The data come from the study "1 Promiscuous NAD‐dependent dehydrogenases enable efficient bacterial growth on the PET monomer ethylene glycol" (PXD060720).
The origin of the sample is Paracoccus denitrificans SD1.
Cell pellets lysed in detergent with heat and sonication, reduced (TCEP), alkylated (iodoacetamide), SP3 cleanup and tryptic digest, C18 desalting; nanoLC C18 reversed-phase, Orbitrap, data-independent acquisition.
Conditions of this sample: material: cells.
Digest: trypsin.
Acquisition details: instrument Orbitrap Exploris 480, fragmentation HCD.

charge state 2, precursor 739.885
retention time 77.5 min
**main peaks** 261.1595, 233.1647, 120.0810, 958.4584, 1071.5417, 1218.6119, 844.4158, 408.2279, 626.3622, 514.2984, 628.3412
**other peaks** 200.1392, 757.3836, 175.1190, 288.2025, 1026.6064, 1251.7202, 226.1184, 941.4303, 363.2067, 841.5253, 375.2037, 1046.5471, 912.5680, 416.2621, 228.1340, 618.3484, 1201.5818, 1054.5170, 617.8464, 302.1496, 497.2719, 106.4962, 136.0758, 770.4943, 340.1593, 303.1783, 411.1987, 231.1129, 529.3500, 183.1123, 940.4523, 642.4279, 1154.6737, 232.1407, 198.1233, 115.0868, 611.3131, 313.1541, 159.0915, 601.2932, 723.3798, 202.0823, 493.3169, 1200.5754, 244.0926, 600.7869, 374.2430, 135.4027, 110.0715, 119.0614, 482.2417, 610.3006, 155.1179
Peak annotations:
mz,ion
120.0810,immonium F
175.1190,y1
200.1392,int. LN-28
202.0823,int. NS
228.1340,int. LN
233.1647,a2
244.0926,int. EN
261.1595,b2
288.2025,y2
374.2430,int. LFL
375.2037,int. FLN
408.2279,b3
497.2719,y4-17
514.2984,y4
601.2932,y10-17^2
611.3131,y5-17
628.3412,y5
757.3836,y6
844.4158,y7
940.4523,y8-18
941.4303,y8-17
958.4584,y8
1054.5170,y9-17
1071.5417,y9
1201.5818,y10-17
1218.6119,y10
Potential peptides:
- FLFLNSENPEIR (99%)
Mods: none; Theoretical neutral mass: 1477.7565 Da; Intensity explained: 77%; Cleavages seen: 9 of 11; Protein match: XcbB/CpsF family capsular polysaccharide biosynthesis protein (Pden_5029, A1BC45); Location: 335-346; Organism: Paracoccus denitrificans; Precursor neutral mass: 1477.755 Da; Order not shown by the fragments: F1-L2, P9-E10